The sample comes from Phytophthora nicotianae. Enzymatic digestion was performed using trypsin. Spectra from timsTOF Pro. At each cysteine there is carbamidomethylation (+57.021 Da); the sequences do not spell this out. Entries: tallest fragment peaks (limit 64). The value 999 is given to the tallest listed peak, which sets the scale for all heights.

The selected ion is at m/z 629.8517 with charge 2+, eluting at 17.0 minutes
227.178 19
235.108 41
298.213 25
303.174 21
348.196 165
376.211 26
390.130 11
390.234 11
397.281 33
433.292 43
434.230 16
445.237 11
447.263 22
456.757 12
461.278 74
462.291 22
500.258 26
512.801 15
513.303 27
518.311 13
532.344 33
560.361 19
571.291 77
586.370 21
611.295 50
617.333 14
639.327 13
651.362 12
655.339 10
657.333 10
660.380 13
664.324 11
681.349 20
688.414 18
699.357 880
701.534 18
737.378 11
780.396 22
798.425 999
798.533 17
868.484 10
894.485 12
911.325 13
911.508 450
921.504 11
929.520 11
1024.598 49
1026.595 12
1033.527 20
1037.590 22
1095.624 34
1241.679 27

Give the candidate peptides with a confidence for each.
1) YALLVAGASTHR [99%]

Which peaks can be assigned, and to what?
227.178 is LL internal; 235.108 is b2; 298.213 is ALL internal; 348.196 is b3; 397.281 is ALLV internal; 461.278 is b4; 500.258 is y4; 512.801 is y10^2; 571.291 is y5; 611.295 is y6-NH3; 681.349 is y7-H2O; 688.414 is b7; 699.357 is y7; 798.425 is y8; 894.485 is y9-NH3; 911.508 is y9; 929.520 is b10-H2O; 1024.598 is y10; 1095.624 is y11

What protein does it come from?
Nicotinate-nucleotide pyrophosphorylase [carboxylating] (L914_15645, W2MNK0), residues 157 to 168 (not unique: other genes encoding it, 1).